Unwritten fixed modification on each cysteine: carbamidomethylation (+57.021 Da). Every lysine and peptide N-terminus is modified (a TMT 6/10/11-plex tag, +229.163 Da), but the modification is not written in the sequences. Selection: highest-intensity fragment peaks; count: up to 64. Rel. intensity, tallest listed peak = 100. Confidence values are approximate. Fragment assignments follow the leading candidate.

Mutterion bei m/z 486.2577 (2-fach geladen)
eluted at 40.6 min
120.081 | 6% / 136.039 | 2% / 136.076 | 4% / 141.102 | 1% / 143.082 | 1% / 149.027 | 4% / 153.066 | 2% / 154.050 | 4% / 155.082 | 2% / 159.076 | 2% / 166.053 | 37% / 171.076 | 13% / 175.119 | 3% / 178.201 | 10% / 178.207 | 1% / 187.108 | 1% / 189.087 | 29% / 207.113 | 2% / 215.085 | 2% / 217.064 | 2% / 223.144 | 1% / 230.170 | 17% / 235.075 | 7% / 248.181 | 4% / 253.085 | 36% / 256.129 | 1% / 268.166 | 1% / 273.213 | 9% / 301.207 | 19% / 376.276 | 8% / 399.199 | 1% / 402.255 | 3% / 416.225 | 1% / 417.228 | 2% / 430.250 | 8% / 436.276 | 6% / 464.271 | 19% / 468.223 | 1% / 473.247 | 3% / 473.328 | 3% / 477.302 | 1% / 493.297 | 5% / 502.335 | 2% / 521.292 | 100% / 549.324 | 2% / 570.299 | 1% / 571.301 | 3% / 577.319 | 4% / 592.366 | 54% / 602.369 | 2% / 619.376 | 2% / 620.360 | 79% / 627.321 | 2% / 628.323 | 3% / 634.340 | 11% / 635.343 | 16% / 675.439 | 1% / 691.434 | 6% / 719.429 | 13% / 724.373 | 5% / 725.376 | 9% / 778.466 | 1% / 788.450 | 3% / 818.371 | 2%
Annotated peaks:
136.08: immonium Y
166.05: y1
187.11: internal VS
189.09: y2-CH4SO
230.17: intact tag
235.08: y2-H2O
253.09: y2
273.21: a1
301.21: b1
436.28: a2
464.27: b2
493.30: a3
521.29: b3
592.37: a4
620.36: b4
691.43: a5
719.43: b5
788.45: b6-H2O
Interpretation: AYGVVSM(ox) (0.99)
Mods: oxidation on M7
Formula: C40[13C]4H71N8[15N]O13S
Calculated mass: 970.4997 Da
Explained intensity: 73%
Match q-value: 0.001
Measured neutral mass: 970.501 Da
Order not fixed by the main ion series: none

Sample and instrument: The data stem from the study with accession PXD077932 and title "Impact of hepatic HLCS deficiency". Sample species: Mus musculus. Conditions of this sample: run type: fraction series; material: liver; genotype: Hlcs floxed; time: 24 h fasted; tmt mix: eGFP-injected control and iCre-injected Hlcs liver knockout; fraction: 17. The protein sample was treated with trypsin for digestion. The measurements used Orbitrap Fusion Lumos as the mass spectrometer and HCD for fragmentation.